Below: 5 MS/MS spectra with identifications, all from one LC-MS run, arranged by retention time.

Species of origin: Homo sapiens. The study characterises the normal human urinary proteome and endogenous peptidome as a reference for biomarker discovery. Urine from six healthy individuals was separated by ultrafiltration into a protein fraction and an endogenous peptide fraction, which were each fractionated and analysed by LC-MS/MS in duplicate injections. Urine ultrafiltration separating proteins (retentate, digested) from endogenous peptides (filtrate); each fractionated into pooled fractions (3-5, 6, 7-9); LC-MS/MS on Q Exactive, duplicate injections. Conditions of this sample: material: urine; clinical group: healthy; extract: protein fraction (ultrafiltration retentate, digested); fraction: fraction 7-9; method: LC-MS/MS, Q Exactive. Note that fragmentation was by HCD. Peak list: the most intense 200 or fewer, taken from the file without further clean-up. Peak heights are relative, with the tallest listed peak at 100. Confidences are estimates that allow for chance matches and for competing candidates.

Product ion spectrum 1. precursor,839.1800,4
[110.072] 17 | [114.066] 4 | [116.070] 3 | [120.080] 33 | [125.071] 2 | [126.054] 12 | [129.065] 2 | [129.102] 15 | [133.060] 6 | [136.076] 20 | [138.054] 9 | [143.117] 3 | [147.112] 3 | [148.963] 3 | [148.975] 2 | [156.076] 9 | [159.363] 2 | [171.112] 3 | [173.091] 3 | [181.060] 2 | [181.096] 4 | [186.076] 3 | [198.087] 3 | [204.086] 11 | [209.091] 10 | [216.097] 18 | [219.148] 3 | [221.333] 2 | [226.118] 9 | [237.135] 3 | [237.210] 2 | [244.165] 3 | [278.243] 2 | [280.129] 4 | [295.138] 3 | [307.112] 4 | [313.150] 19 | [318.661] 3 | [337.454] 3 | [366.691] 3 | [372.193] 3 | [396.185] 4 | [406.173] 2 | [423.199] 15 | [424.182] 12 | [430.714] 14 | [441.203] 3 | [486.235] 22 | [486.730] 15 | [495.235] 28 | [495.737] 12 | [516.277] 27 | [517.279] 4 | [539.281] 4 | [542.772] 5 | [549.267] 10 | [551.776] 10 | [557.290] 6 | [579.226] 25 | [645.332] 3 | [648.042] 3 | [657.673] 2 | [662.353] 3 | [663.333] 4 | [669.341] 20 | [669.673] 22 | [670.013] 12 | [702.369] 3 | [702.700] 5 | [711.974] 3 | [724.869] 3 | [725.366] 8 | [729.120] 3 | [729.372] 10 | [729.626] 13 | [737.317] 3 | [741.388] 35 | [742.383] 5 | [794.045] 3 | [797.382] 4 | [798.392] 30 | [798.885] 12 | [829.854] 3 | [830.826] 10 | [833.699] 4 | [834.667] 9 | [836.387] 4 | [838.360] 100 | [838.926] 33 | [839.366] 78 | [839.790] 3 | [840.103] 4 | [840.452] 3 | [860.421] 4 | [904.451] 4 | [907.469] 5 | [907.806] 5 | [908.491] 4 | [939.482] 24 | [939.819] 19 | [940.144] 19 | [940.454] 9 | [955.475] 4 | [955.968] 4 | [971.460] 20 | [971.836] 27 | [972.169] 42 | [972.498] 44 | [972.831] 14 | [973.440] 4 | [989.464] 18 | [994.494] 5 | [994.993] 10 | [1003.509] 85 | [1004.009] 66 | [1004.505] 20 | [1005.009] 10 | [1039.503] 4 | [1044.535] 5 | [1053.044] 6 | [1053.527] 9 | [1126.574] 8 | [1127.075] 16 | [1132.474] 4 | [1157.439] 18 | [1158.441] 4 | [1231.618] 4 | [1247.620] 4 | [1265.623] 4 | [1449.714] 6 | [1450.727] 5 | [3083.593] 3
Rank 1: QPSQPPPQEIFVPTTKEPC[Carbamidomethyl]HSKVPQPGNTK
Estimated confidence: 90%
Mass error: +1.0 ppm
Bond coverage: 14 of 29
Explained peaks: 1003.509 [y18++], 1004.009 [y18++ isotope], 972.498 [y26+++ 2nd isotope], 972.169 [y26+++ isotope], 741.388 [y7], 120.080 [immonium F], 971.836 [y26+++], 516.277 [y5], 939.482 [y25+++], 669.673 [y18+++ isotope], 971.460 [b9-H2O], 669.341 [y18+++], 1004.505 [y18++ 2nd isotope], 939.819 [y25+++ isotope], 313.150 [b3], 216.097 [int. SQ], 989.464 [b9], 110.072 [immonium H], 1127.075 [y20++ isotope], 423.199 [b4-H2O], 129.102 [y1-H2O], 972.831 [y26+++ 3rd isotope], 424.182 [b4-NH3], 670.013 [y18+++ 2nd isotope], 994.993 [y18-NH3++], 1005.009 [y18++ 3rd isotope], 549.267 [int. PPPQE], 209.091 [b2-NH3], 834.667 [precursor-H2O++++], 226.118 [b2], 1126.574 [y20++], 725.366 [y13++], 1053.044 [y19++], 557.290 [int. PTTKE], 1449.714 [y13], 1450.727 [y13 isotope], 702.700 [y19+++ isotope], 994.494 [y18-H2O++], 1044.535 [y19-NH3++], 1247.620 [y22++], 1231.618 [b11-H2O], 517.279 [y5 isotope], 904.451 [y16++], 860.421 [b8], 441.203 [b4], 198.087 [int. SQ-H2O], 702.369 [y19+++], 662.353 [int. PPPQEI], 295.138 [b3-H2O], 147.112 [y1], 116.070 [y2-NH3++], 173.091 [y3-NH3++]

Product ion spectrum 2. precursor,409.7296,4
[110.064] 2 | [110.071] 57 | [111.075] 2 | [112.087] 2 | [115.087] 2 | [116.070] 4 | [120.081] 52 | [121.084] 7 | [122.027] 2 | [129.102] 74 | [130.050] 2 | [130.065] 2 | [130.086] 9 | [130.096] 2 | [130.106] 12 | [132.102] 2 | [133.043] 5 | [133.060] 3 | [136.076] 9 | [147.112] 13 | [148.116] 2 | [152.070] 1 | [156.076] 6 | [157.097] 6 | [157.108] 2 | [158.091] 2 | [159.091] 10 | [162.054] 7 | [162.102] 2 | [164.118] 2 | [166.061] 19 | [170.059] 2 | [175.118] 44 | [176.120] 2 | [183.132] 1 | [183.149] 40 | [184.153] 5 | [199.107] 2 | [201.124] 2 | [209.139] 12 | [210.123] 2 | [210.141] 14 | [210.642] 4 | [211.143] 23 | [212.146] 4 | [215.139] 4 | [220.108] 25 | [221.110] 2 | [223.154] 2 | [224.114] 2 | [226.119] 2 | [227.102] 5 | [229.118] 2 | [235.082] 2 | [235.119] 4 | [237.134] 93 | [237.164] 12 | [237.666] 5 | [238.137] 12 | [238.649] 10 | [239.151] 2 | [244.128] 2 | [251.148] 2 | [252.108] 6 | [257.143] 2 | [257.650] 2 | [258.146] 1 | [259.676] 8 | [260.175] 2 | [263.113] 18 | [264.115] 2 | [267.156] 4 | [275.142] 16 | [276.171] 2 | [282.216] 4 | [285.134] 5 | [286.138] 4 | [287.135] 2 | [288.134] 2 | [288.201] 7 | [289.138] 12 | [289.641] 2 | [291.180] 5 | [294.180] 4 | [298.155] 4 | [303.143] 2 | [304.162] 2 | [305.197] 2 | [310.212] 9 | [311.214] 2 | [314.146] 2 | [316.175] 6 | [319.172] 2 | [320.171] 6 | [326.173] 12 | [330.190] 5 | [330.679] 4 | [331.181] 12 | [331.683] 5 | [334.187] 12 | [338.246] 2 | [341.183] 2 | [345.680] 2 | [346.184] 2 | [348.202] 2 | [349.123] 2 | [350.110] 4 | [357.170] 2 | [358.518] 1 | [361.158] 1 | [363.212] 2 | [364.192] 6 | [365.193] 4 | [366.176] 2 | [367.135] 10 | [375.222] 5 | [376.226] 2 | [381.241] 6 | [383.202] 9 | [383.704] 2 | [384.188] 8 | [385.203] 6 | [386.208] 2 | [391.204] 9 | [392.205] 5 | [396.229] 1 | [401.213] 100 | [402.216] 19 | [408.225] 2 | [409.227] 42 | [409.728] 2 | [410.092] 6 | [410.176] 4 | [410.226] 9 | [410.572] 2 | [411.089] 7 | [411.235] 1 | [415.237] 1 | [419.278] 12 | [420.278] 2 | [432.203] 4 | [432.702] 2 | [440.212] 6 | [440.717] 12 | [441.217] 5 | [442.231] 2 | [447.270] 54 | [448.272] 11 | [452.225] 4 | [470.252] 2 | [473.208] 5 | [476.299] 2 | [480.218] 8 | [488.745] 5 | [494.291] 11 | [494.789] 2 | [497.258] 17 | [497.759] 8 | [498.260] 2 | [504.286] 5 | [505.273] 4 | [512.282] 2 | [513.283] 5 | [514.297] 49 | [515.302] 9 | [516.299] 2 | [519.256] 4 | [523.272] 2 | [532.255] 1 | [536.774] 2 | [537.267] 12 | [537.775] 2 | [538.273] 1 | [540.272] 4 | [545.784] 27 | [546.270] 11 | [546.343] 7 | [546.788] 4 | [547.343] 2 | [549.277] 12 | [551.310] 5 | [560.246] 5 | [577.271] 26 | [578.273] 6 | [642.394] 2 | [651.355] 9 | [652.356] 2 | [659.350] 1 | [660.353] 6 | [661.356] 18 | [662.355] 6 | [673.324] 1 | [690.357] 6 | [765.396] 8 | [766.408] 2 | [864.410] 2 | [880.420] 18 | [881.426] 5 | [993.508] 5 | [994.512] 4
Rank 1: VHPLVPLDNHIPER
Estimated confidence: 99%
Mass error: +0.0 ppm
Bond coverage: 12 of 13
Explained peaks: 401.213 [y3], 237.134 [b2], 110.071 [immonium H], 447.270 [b4], 514.297 [y4], 175.118 [y1], 183.149 [int. PL-CO], 545.784 [y9++], 577.271 [int. PLDNH], 211.143 [int. PL], 402.216 [y3 isotope], 880.420 [y7], 497.258 [y8++], 238.137 [b2 isotope], 440.717 [y7++], 537.267 [y9-NH3++], 334.187 [b3], 419.278 [a4], 209.139 [a2], 448.272 [b4 isotope], 367.135 [int. DNH], 310.212 [int. PLV], 383.202 [y6++], 651.355 [y5], 515.302 [y4 isotope], 480.218 [int. LDNH], 384.188 [y3-NH3], 765.396 [y6], 497.759 [y8++ isotope], 546.343 [b5], 578.273 [int. PLDNH isotope], 252.108 [int. NH], 440.212 [int. PLDN], 690.357 [int. PLDNHI], 316.175 [b3-H2O], 364.192 [y9+++], 441.217 [y7++ isotope], 184.153 [int. PL-CO isotope], 993.508 [y8], 227.102 [int. PE], 881.426 [y7 isotope], 488.745 [y8-NH3++], 235.119 [int. HP], 212.146 [int. PL isotope], 432.203 [y7-NH3++], 994.512 [y8 isotope], 365.193 [int. NHI], 287.135 [y2-NH3], 229.118 [int. LD], 223.154 [int. HI-CO], 112.087 [immonium R-NH3], 304.162 [y2], 176.120 [y1 isotope], 652.356 [y5 isotope], 110.064 [b2-H2O++], 420.278 [a4 isotope], 224.114 [int. NH-CO], 251.148 [int. HI], 432.702 [y7-NH3++ isotope], 348.202 [int. HPL], 201.124 [int. LD-CO], 383.704 [y6++ isotope], 257.650 [y4++], 409.728 [precursor++++], 498.260 [y8++ 2nd isotope], 199.107 [int. PE-CO], 536.774 [y9-H2O++], 311.214 [int. PLV isotope], 547.343 [b5 isotope], 157.108 [y1-H2O], 111.075 [immonium H isotope], 158.091 [y1-NH3]

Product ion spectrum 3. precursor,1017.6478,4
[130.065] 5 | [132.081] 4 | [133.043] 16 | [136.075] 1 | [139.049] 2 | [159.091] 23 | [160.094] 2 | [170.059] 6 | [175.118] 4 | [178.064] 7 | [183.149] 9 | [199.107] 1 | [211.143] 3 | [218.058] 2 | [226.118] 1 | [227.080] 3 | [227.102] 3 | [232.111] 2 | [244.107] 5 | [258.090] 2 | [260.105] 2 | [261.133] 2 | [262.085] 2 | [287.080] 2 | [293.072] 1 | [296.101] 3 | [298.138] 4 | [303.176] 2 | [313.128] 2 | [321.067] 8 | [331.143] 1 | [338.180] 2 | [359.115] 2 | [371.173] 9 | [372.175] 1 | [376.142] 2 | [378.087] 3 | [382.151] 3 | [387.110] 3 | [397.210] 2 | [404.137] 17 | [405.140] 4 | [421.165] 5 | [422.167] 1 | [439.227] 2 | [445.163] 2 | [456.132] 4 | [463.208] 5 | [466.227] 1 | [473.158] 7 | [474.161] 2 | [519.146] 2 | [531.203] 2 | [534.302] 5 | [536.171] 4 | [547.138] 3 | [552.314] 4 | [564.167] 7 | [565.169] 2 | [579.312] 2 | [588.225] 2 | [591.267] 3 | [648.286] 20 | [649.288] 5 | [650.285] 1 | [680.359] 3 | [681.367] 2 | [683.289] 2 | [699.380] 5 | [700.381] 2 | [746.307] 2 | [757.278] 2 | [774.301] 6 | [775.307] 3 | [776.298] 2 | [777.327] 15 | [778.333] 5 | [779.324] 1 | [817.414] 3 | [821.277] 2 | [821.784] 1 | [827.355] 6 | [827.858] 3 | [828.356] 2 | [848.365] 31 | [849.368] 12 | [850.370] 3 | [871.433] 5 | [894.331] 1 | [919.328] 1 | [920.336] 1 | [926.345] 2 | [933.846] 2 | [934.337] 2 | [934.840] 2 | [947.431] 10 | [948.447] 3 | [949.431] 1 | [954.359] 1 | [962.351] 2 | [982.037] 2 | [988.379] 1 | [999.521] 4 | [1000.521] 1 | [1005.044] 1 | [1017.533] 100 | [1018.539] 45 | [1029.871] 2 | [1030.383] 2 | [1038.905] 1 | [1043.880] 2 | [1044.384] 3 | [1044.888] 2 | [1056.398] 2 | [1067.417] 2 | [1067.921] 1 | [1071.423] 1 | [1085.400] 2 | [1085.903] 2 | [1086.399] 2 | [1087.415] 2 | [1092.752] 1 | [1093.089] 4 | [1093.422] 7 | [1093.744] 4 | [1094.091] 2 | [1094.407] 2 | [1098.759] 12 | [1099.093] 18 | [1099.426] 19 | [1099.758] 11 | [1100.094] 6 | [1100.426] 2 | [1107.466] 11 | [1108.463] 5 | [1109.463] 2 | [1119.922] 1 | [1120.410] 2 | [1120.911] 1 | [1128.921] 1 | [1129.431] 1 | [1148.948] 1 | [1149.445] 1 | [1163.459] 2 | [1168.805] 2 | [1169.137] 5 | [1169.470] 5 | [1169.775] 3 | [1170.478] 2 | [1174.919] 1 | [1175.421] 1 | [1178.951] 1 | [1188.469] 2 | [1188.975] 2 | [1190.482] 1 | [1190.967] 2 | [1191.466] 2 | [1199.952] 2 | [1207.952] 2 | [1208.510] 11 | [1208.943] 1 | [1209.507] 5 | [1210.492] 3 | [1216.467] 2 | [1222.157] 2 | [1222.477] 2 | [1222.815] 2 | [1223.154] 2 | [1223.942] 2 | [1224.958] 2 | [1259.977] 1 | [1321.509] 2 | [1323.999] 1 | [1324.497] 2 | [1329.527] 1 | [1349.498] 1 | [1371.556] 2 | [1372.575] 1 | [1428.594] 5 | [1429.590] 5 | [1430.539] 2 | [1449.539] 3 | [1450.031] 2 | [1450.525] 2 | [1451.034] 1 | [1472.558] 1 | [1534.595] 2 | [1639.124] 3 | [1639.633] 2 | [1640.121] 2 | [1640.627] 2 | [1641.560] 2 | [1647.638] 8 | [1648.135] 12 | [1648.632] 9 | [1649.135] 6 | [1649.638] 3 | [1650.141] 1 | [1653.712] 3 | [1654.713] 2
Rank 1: WGC[Carbamidomethyl]C[Carbamidomethyl]PIPEAVC[Carbamidomethyl]C[Carbamidomethyl]SDHQHC[Carbamidomethyl]C[Carbamidomethyl]PQGYTC[Carbamidomethyl]VAEGQC[Carbamidomethyl]QR
Estimated confidence: 99%
Mass error: +0.2 ppm
Bond coverage: 21 of 32
Explained peaks: 848.365 [y7], 159.091 [immonium W], 648.286 [y5], 1099.426 [y27+++ 2nd isotope], 1099.093 [y27+++ isotope], 404.137 [b3], 133.043 [immonium C(cam)], 777.327 [y6], 849.368 [y7 isotope], 1098.759 [y27+++], 1648.135 [y27++ isotope], 1099.758 [y27+++ 3rd isotope], 1107.466 [y9], 1208.510 [y10], 947.431 [y8], 371.173 [int. C[Carbamidomethyl]PI], 183.149 [int. PI-CO], 1648.632 [y27++ 2nd isotope], 1647.638 [y27++], 321.067 [int. C[Carbamidomethyl]C[Carbamidomethyl]], 564.167 [b4], 774.301 [b6], 1649.135 [y27++ 3rd isotope], 827.355 [y14++], 1428.594 [y12], 1209.507 [y10 isotope], 1429.590 [y12 isotope], 1169.137 [y29+++ isotope], 778.333 [y6 isotope], 649.288 [y5 isotope], 244.107 [b2], 1108.463 [y9 isotope], 463.208 [y3], 1169.470 [y29+++ 2nd isotope], 536.171 [a4], 175.118 [y1], 298.138 [int. PEA], 405.140 [b3 isotope], 827.858 [y14++ isotope], 775.307 [b6 isotope], 378.087 [int. GC[Carbamidomethyl]C[Carbamidomethyl]], 1653.712 [y14], 850.370 [y7 2nd isotope], 1449.539 [y23++], 227.102 [int. PE], 1639.124 [y27-NH3++], 211.143 [int. PI], 591.267 [y4], 746.307 [a6], 376.142 [a3], 1168.805 [y29+++], 1450.525 [y23++ 2nd isotope], 232.111 [y3++], 1188.469 [y19++], 565.169 [b4 isotope], 262.085 [int. TC[Carbamidomethyl]], 1371.556 [y11], 1430.539 [b23++], 1450.031 [y23++ isotope], 531.203 [int. C[Carbamidomethyl]C[Carbamidomethyl]PI], 1109.463 [y9 2nd isotope], 303.176 [y2], 160.094 [immonium W isotope], 1222.157 [y30+++], 260.105 [int. VC[Carbamidomethyl]], 1640.121 [y27-NH3++ 2nd isotope], 218.058 [int. GC[Carbamidomethyl]], 1640.627 [y27-NH3++ 3rd isotope], 1654.713 [y14 isotope], 1639.633 [y27-NH3++ isotope], 397.210 [int. PEAV], 828.356 [y14++ 2nd isotope], 258.090 [int. C[Carbamidomethyl]P], 1534.595 [y25++], 1188.975 [y19++ isotope], 1038.905 [b17-H2O++], 293.072 [int. C[Carbamidomethyl]C[Carbamidomethyl]-CO], 1190.482 [y10-H2O], 1071.423 [b9], 1451.034 [y23++ 3rd isotope], 199.107 [int. PE-CO], 372.175 [int. C[Carbamidomethyl]PI isotope], 226.118 [int. PQ], 136.075 [immonium Y], 331.143 [int. AVC[Carbamidomethyl]], 1472.558 [b12-H2O]

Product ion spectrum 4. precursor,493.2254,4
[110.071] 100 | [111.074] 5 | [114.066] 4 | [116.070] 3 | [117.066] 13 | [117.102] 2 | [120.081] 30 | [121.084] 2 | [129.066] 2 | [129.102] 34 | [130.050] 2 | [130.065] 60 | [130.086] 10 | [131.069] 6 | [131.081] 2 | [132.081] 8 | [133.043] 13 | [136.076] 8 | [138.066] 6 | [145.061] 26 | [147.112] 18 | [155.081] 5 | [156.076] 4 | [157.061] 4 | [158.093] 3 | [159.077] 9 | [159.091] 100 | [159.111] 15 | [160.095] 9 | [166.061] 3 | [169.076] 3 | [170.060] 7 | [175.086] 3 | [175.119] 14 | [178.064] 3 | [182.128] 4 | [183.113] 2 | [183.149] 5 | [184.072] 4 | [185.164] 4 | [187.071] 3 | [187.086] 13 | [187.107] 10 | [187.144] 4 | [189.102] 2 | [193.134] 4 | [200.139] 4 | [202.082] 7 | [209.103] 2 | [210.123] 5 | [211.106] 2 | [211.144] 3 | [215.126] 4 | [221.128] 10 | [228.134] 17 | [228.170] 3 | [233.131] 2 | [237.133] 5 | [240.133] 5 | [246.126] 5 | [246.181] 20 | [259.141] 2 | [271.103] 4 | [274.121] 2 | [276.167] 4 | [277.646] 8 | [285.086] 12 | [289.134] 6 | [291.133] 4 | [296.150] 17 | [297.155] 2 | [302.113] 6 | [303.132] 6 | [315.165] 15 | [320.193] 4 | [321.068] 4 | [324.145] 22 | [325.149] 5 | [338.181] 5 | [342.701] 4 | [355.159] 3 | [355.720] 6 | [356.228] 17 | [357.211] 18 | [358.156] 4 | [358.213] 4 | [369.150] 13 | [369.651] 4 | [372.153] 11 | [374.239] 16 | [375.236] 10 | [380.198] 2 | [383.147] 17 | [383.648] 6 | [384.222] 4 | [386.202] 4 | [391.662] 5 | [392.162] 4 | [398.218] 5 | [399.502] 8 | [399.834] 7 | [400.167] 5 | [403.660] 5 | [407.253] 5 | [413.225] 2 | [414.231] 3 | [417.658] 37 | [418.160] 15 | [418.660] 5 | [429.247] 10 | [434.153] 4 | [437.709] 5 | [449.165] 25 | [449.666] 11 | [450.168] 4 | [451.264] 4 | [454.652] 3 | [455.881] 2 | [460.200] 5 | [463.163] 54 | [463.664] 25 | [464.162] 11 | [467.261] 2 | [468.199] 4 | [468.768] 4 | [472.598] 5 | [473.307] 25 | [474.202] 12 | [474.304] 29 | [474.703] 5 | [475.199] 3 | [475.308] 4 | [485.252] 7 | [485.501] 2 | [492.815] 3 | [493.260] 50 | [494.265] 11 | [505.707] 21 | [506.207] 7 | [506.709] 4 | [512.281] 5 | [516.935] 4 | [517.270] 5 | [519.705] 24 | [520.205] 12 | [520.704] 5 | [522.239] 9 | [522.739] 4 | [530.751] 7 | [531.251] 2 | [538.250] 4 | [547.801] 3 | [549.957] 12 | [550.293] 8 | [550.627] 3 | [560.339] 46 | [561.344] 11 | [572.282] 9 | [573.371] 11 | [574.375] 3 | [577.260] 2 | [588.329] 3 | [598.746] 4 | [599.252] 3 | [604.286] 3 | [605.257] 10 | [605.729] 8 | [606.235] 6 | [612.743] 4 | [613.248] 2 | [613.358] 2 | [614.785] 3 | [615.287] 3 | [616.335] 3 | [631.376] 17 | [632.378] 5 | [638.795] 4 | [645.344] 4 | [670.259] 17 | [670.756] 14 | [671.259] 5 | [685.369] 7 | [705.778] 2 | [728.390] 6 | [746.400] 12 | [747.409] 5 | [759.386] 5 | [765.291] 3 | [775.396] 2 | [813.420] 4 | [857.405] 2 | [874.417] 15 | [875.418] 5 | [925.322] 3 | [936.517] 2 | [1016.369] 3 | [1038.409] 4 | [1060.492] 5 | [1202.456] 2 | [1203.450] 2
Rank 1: HWSGHC[Carbamidomethyl]C[Carbamidomethyl]LWDASVQVK
Estimated confidence: 99%
Mass error: +0.1 ppm
Bond coverage: 13 of 15
Explained peaks: 110.071 [immonium H], 159.091 [immonium W], 463.163 [b7++], 560.339 [y5], 129.102 [y1-H2O], 145.061 [int. SG], 473.307 [y4], 463.664 [b7++ isotope], 519.705 [b8++], 324.145 [b2], 246.181 [y2], 357.211 [y3-NH3], 147.112 [y1], 670.259 [b10++], 296.150 [a2], 356.228 [y3-H2O], 383.147 [b6++], 631.376 [y6], 228.134 [int. VQ], 374.239 [y3], 159.111 [int. SV-CO], 315.165 [int. SVQ], 670.756 [b10++ isotope], 117.066 [int. SG-CO], 133.043 [immonium C(cam)], 746.400 [y7], 520.205 [b8++ isotope], 464.162 [b7++ 2nd isotope], 561.344 [y5 isotope], 130.086 [y1-NH3], 187.107 [int. SV], 605.257 [b5], 160.095 [immonium W isotope], 159.077 [int. AS], 303.132 [b5++], 728.390 [y7-H2O], 383.648 [b6++ isotope], 302.113 [int. WD], 246.126 [int. C[Carbamidomethyl]L-CO], 632.378 [y6 isotope], 747.409 [y7 isotope], 460.200 [int. C[Carbamidomethyl]LW], 325.149 [b2 isotope], 520.704 [b8++ 2nd isotope], 111.074 [immonium H isotope], 671.259 [b10++ 2nd isotope], 321.068 [int. C[Carbamidomethyl]C[Carbamidomethyl]], 358.213 [y3-NH3 isotope], 468.199 [b4], 434.153 [int. C[Carbamidomethyl]C[Carbamidomethyl]L], 200.139 [int. VQ-CO], 386.202 [int. ASVQ], 1038.409 [b8], 612.743 [b9++], 414.231 [int. SVQV], 187.071 [int. DA], 765.291 [b6], 925.322 [b7], 228.170 [y2-H2O], 297.155 [int. SVQ-H2O], 613.248 [b9++ isotope], 577.260 [a5], 131.081 [int. AS-CO], 274.121 [int. C[Carbamidomethyl]L], 705.778 [b11++]

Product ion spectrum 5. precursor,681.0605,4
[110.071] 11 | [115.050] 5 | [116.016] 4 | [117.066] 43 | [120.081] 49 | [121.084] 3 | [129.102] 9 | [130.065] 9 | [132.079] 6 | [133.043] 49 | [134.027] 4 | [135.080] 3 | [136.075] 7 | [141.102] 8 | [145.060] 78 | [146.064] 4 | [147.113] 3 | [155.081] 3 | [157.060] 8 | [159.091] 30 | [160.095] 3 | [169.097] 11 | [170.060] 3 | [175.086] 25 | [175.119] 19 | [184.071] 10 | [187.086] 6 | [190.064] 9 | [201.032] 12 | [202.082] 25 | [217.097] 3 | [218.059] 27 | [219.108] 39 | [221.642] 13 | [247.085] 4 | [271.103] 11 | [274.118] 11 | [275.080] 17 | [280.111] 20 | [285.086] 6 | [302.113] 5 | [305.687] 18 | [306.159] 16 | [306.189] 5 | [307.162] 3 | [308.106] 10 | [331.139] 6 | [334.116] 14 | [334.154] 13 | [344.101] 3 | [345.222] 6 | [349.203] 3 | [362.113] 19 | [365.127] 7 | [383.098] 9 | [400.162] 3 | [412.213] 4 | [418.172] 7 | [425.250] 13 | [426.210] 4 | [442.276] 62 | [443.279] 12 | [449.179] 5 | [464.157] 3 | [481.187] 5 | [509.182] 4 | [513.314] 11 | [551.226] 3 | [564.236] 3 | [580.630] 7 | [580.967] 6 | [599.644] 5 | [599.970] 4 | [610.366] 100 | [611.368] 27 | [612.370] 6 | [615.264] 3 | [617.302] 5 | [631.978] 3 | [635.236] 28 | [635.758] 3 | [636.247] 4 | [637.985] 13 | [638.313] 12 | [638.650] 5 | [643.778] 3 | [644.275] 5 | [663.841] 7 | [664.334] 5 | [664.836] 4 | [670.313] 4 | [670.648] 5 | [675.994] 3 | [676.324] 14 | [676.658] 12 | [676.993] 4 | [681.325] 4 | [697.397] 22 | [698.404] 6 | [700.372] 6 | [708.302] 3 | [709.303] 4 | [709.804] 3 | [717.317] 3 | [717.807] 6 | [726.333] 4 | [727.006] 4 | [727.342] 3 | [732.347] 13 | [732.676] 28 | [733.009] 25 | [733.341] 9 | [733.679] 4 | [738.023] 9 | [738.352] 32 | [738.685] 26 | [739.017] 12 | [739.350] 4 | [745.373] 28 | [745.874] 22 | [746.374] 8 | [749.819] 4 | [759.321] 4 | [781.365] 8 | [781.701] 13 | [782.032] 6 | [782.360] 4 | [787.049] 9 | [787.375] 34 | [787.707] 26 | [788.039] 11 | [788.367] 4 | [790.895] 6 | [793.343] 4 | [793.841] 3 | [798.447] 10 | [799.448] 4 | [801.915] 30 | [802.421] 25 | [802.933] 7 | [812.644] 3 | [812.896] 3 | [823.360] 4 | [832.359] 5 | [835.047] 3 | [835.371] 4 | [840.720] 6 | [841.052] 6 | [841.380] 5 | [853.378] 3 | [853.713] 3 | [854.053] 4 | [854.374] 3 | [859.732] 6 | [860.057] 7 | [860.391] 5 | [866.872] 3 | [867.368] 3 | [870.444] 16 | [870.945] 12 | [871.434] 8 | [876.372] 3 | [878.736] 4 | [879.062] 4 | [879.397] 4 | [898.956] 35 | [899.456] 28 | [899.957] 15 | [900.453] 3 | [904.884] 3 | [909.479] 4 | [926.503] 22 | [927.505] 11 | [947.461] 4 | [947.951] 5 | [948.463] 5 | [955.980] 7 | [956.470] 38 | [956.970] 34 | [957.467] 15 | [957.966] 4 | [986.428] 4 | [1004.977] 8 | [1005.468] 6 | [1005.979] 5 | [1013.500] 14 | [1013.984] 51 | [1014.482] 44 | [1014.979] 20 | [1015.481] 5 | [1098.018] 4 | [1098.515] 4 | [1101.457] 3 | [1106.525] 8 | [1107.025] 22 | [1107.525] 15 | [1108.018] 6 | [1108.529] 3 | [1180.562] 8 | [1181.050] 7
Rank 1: SGGC[Carbamidomethyl]FWDN[Deamidated]GHLYREDQTSPAPGLR
Estimated confidence: 99%
Mass error: +3.4 ppm
Bond coverage: 20 of 23
Explained peaks: 610.366 [y6], 145.060 [b2], 442.276 [y4], 1013.984 [y18++], 133.043 [immonium C(cam)], 120.081 [immonium F], 1014.482 [y18++ isotope], 117.066 [a2], 956.470 [y17++], 898.956 [y16++], 787.375 [y20+++], 956.970 [y17++ isotope], 738.352 [y19+++], 801.915 [y14++], 159.091 [immonium W], 745.373 [y13++], 899.456 [y16++ isotope], 611.368 [y6 isotope], 218.059 [int. GC[Carbamidomethyl]], 787.707 [y20+++ isotope], 738.685 [y19+++ isotope], 802.421 [y14++ isotope], 202.082 [b3], 697.397 [y7], 745.874 [y13++ isotope], 1107.025 [y19++], 926.503 [y9], 280.111 [int. C[Carbamidomethyl]F-CO], 1014.979 [y18++ 2nd isotope], 362.113 [b4], 175.119 [y1], 305.687 [y6++], 275.080 [int. GGC[Carbamidomethyl]], 306.159 [int. FW-CO], 870.444 [y15++], 899.957 [y16++ 2nd isotope], 957.467 [y17++ 2nd isotope], 1107.525 [y19++ isotope], 334.116 [a4], 676.324 [y18+++], 221.642 [y4++], 334.154 [int. FW], 637.985 [y17+++], 425.250 [y4-NH3], 676.658 [y18+++ isotope], 638.313 [y17+++ isotope], 443.279 [y4 isotope], 739.017 [y19+++ 2nd isotope], 870.945 [y15++ isotope], 513.314 [y5], 927.505 [y9 isotope], 788.039 [y20+++ 2nd isotope], 110.071 [immonium H], 169.097 [int. PA], 274.118 [int. WD-CO], 184.071 [b3-H2O], 798.447 [y8], 308.106 [int. C[Carbamidomethyl]F], 190.064 [int. GC[Carbamidomethyl]-CO], 1004.977 [y18-H2O++], 746.374 [y13++ 2nd isotope], 141.102 [int. PA-CO], 1180.562 [y20++], 136.075 [immonium Y], 580.630 [y15+++], 365.127 [int. GC[Carbamidomethyl]F], 663.841 [y12++], 1108.018 [y19++ 2nd isotope], 840.720 [y21+++], 612.370 [y6 2nd isotope], 698.404 [y7 isotope], 841.052 [y21+++ isotope], 859.732 [y22+++], 580.967 [y15+++ isotope], 345.222 [y3], 599.644 [y16+++], 481.187 [a5], 638.650 [y17+++ 2nd isotope], 306.189 [y6++ isotope], 115.050 [int. GG], 449.179 [int. FWD], 841.380 [y21+++ 2nd isotope], 302.113 [int. WD], 947.951 [y17-NH3++], 1015.481 [y18++ 3rd isotope], 878.736 [y23+++], 509.182 [b5], 799.448 [y8 isotope], 739.350 [y19+++ 3rd isotope], 1098.515 [y19-H2O++ isotope], 146.064 [b2 isotope], 788.367 [y20+++ 3rd isotope], 947.461 [y17-H2O++], 676.993 [y18+++ 2nd isotope], 1098.018 [y19-H2O++], 957.966 [y17++ 3rd isotope], 909.479 [y9-NH3], 1108.529 [y19++ 3rd isotope], 344.101 [b4-H2O], 160.095 [immonium W isotope], 900.453 [y16++ 3rd isotope], 121.084 [immonium F isotope], 155.081 [int. PG], 307.162 [int. FW-CO isotope], 349.203 [y7++]